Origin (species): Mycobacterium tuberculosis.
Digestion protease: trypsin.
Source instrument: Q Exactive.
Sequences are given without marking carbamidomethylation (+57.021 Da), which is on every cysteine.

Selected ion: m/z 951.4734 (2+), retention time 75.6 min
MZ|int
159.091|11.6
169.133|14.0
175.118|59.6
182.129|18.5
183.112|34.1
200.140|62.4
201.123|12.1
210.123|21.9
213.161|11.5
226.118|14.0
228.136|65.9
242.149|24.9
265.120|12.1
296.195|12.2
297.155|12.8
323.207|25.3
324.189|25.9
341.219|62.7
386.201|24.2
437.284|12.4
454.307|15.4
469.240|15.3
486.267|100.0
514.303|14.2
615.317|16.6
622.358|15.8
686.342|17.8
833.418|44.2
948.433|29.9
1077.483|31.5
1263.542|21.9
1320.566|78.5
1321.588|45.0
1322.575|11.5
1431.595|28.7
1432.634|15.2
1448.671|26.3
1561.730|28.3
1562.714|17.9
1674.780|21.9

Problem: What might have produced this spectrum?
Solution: QVLLQGWEDFAEPVDR (99%)

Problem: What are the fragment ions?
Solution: 486.267 [y4+], 1320.566 [y11+], 228.136 [b2+], 341.219 [b3+], 200.140 [a2+], 175.118 [y1+], 833.418 [y7+], 1077.483 [y9+], 948.433 [y8+], 1431.595 [y12-NH3+], 1561.730 [y13+], 1448.671 [y12+], 324.189 [b3-NH3+], 323.207 [b3-H2O+], 242.149 [internal-LQ], 210.123 [b2-H2O+], 1674.780 [y14+], 1263.542 [y10+], 686.342 [y6+], 615.317 [y5+], 622.358 [b6-NH3+], 454.307 [b4+], 469.240 [y4-NH3+], 437.284 [b4-NH3+], 159.091 [immonium W], 213.161 [internal-VL]

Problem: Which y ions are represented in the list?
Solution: y1, y4, y5, y6, y7, y8, y9, y10, y11, y12, y13 and y14.

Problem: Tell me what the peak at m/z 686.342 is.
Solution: That peak, m/z 686.342, is y6+: the last 6 residues (AEPVDR), charge 1+.

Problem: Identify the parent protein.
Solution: Hydroxymycolate synthase MmaA4 (mmaA4, Q79FX8), residues 126 to 141.

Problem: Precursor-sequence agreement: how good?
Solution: Referenced to the computed m/z of 951.4732, the error is +0.2 ppm.